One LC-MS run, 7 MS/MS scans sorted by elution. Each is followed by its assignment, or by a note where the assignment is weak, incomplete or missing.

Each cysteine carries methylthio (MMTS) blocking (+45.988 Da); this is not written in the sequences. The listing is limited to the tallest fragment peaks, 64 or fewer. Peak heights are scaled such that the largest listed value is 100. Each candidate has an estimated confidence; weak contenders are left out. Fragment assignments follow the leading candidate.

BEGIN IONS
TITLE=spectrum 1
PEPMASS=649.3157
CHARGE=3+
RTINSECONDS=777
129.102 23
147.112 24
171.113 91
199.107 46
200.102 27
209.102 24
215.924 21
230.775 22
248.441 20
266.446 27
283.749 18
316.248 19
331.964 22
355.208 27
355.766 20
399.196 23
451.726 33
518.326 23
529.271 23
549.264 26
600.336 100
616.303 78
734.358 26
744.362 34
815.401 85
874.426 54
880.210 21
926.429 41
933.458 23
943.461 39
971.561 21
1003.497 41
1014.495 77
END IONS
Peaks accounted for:
y1-H2O 129.102
y1 147.112
a2 171.113
b2 199.107
int(AQ) 200.102
int(AH) 209.102
y3 355.208
y8-H2O++ 399.196
y5 529.271
y6 616.303
y7 744.362
y8 815.401
y17++ 874.426
y9-NH3 926.429
y9 943.461
b10 1003.497
y10 1014.495
ID: TPPAHAQTQAQAQSSSHAK, 0.90
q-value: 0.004
From protein: RNA uridylyltransferase (AXG93_1633s1070, A0A176VSR3)
Location: 639-657
Measured neutral mass: 1944.925 Da
Residues whose order the peaks leave open: T1-P2, P3-Q9, H17-A18

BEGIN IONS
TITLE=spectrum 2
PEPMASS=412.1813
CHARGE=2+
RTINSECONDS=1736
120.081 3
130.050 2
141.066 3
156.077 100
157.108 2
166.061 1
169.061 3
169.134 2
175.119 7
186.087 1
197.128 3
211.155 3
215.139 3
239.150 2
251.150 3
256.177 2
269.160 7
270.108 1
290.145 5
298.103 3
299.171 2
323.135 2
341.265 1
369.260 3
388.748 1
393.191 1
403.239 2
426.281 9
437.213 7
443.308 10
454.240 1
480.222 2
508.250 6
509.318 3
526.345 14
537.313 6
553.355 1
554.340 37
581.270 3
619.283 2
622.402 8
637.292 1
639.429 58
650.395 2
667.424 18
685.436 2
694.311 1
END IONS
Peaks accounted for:
F immonium 120.081
y1-H2O 157.108
b2-H2O 169.061
y1 175.119
y2 290.145
b3-H2O 298.103
y3 437.213
y4 508.250
y5-H2O 619.283
y5 637.292
y6 694.311
ID: EGEAFDR, 0.90
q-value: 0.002
From protein: CWF21 domain-containing protein (AXG93_517s1310, A0A176VLH2)
Location: 142-148
Measured neutral mass: 822.348 Da
Residues whose order the peaks leave open: none

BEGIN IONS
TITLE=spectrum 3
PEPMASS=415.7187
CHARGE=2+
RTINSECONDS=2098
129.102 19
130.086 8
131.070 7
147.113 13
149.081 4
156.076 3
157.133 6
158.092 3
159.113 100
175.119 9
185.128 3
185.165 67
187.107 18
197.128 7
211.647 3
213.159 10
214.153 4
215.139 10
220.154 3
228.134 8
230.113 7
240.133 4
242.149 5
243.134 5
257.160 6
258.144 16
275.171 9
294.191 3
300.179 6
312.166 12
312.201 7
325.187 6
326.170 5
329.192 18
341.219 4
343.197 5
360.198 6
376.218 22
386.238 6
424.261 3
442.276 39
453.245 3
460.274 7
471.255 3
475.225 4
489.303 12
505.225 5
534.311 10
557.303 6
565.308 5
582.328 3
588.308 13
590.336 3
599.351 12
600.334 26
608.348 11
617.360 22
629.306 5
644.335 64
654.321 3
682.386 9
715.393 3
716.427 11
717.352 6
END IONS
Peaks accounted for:
y1-NH3 158.092
a2 159.113
y1 175.119
b2 187.107
y3-NH3 312.166
int(DLP) 326.170
y3 329.192
y4 442.276
y5 557.303
y6 644.335
ID: SVSDLPGR, 0.75
Measured neutral mass: 829.423 Da

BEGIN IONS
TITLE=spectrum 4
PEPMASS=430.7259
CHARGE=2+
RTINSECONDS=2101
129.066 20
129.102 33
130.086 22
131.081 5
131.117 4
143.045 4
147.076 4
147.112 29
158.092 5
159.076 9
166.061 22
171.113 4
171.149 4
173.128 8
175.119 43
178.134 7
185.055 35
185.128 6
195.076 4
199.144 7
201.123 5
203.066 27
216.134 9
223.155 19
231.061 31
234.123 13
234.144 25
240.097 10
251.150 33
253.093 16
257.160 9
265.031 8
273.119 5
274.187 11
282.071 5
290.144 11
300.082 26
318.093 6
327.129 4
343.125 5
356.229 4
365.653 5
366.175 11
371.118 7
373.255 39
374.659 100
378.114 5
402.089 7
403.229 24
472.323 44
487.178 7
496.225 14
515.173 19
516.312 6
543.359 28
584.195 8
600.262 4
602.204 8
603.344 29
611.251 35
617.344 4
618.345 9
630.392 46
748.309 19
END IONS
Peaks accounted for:
y1-NH3 158.092
y1 175.119
a2 203.066
b2 231.061
y2-NH3 257.160
y2 274.187
b3-H2O 300.082
b3 318.093
y3-NH3 356.229
b4-H2O 371.118
y3 373.255
y4 472.323
y5 543.359
y6 630.392
ID: DDSAVVVR, 0.98
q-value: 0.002
Measured neutral mass: 859.437 Da
Residues whose order the peaks leave open: none
Likely co-fragmented peptide: LHDCLSK, 2+, precursor 431.20. Ions: y1 147.112, y2 234.144, b2 251.150, b3 366.175, y4 496.225, b4 515.173, y5 611.251, y6 748.309

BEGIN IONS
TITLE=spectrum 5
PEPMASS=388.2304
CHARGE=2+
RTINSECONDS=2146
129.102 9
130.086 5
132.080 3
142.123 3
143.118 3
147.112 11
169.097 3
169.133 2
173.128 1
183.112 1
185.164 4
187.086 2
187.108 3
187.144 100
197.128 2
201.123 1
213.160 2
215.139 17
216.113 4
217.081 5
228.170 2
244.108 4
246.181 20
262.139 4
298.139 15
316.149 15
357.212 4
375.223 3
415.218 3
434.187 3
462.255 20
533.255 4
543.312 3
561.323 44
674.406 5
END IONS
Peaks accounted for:
y1-H2O 129.102
y1-NH3 130.086
y1 147.112
int(VS-H2O) 169.097
int(LV-CO) 185.164
int(VS) 187.108
a2 187.144
b2-H2O 197.128
int(LV) 213.160
b2 215.139
int(SE) 217.081
y2-H2O 228.170
y2 246.181
int(VSE-H2O) 298.139
int(VSE) 316.149
y3-H2O 357.212
y3 375.223
int(VSEV) 415.218
y4 462.255
y5-H2O 543.312
y5 561.323
y6 674.406
ID: TLVSEVK, 0.98
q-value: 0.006
From protein: Histidine--tRNA ligase, cytoplasmic (AXG93_3415s1320, A0A176WGV7)
Location: 544-550
Measured neutral mass: 774.446 Da
Residues whose order the peaks leave open: none

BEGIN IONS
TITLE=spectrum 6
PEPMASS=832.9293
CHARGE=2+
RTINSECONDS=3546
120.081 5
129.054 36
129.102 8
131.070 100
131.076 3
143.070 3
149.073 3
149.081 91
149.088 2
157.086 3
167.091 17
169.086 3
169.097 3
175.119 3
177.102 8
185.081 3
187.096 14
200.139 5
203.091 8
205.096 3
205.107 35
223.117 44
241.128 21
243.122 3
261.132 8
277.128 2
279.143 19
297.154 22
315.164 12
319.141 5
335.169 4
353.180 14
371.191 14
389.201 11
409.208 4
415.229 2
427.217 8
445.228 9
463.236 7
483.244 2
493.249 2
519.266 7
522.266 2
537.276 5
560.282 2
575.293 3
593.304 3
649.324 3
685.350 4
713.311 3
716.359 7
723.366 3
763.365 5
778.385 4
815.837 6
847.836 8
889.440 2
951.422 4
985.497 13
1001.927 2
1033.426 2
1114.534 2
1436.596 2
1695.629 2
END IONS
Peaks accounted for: no ion series assigned
ID: unknown
Measured neutral mass: 1663.844 Da

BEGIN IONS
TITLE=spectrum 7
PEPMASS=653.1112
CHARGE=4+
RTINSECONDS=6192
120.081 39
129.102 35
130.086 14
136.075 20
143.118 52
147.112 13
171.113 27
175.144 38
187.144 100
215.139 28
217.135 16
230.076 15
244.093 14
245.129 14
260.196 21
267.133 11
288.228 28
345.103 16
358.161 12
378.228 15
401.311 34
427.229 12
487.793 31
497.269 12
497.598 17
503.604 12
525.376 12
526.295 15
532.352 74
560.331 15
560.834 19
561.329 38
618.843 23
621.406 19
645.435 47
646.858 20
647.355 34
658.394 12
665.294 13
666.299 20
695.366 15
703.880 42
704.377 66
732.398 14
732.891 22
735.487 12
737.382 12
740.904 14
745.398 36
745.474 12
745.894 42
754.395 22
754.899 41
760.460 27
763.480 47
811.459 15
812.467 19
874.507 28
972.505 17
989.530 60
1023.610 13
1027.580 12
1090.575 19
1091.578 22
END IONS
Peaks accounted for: no ion series assigned
ID: no peptide assigned
Measured neutral mass: 2608.416 Da

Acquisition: The biological material was derived from Marchantia polymorpha. Cleaved with trypsin. Tandem mass spectra were obtained on Orbitrap Exploris 480 by means of HCD fragmentation.